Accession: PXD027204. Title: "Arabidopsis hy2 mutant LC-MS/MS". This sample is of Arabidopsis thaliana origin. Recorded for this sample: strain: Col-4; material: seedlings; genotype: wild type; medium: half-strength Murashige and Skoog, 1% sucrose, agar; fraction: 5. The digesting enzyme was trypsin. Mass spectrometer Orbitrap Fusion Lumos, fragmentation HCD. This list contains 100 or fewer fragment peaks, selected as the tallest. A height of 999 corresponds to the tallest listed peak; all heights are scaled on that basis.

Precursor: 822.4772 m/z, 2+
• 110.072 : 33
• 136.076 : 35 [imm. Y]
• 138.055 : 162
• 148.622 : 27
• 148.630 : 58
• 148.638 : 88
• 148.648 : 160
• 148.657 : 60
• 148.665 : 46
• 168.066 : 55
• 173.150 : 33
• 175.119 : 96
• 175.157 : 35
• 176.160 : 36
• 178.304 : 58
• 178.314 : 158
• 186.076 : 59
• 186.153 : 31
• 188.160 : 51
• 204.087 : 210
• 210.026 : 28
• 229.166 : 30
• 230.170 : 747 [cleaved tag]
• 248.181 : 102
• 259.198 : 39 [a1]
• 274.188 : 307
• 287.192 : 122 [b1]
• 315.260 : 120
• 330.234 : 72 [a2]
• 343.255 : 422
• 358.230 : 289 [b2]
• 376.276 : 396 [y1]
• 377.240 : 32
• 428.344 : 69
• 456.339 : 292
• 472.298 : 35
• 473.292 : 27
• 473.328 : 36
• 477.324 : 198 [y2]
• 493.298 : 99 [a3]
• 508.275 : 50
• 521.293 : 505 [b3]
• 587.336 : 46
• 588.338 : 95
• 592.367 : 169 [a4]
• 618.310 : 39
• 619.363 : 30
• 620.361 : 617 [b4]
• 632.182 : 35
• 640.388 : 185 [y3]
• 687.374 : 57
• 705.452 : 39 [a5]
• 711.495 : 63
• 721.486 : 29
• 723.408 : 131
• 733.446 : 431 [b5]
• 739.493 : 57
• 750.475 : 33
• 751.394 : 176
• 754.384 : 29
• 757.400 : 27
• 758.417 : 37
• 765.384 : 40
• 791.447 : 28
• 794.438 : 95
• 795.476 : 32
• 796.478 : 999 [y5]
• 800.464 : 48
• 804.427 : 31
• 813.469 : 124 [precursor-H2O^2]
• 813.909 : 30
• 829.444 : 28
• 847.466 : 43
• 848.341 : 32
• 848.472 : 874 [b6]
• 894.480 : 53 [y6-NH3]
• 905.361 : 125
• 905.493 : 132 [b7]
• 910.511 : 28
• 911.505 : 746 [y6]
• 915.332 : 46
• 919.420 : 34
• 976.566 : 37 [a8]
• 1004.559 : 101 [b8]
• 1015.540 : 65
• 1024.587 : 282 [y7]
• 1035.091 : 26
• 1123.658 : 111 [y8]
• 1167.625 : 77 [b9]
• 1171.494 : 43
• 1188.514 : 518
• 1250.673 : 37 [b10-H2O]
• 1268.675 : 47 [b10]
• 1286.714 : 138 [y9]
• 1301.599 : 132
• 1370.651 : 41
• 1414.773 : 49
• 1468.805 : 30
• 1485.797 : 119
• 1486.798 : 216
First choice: (+229.16)-GAYVIN(+0.98)GVYTK(+229.16)
P(correct): 0.99
Mods: a TMT 6/10/11-plex tag on the N-terminus, deamidation on N6 and a TMT 6/10/11-plex tag on K11
Elemental formula: C71[13C]8H124N14[15N]2O21
Calculated monoisotopic mass: 1642.9336 Da
Error: +3.8 ppm
Share of listed intensity explained: 57%
Measured neutral mass: 1642.940 Da
Order taken from the database: none